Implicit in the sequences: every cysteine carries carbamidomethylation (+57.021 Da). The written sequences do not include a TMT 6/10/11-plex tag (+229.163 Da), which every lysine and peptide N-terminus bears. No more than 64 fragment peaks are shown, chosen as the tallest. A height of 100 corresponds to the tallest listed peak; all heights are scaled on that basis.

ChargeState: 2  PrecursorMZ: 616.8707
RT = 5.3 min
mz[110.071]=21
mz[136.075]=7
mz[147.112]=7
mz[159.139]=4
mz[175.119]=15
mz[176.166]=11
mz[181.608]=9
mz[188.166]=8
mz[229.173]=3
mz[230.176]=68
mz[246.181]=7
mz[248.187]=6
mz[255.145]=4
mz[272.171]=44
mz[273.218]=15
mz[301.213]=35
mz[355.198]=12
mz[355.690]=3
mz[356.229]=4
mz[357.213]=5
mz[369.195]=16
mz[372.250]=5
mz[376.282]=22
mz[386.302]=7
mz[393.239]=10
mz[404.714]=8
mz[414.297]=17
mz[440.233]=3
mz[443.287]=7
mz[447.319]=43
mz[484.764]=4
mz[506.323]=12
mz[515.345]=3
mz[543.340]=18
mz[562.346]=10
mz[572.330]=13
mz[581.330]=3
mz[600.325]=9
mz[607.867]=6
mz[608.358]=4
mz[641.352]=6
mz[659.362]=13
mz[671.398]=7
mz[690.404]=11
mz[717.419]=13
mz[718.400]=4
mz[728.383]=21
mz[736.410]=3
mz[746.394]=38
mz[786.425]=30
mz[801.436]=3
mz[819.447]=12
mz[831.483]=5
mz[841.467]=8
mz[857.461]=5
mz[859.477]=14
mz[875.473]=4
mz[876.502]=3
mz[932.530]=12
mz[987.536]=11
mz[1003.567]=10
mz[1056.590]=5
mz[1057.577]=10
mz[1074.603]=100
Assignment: AIEQDAK, secure
Modified residues: only the fixed ones
Precursor error: +7.3 ppm
Bonds covered: 6 of 6
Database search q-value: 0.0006
Order not shown by the fragments: none
Identified fragments: 447.32 (y2) | 301.21 (b1) | 786.43 (b5) | 376.28 (y1) | 543.34 (b3) | 414.30 (b2) | 273.22 (a1) | 932.53 (y6) | 819.45 (y5) | 690.40 (y4) | 562.35 (y3) | 386.30 (a2) | 671.40 (b4) | 607.87 (prec-H2O^2+) | 857.46 (b6) | 608.36 (prec-NH3^2+) | 515.35 (a3) | 801.44 (y5-H2O)

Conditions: The sample under study is from Escherichia coli. Protease: trypsin. Spectra were acquired by HCD fragmentation; the instrument was Orbitrap Fusion.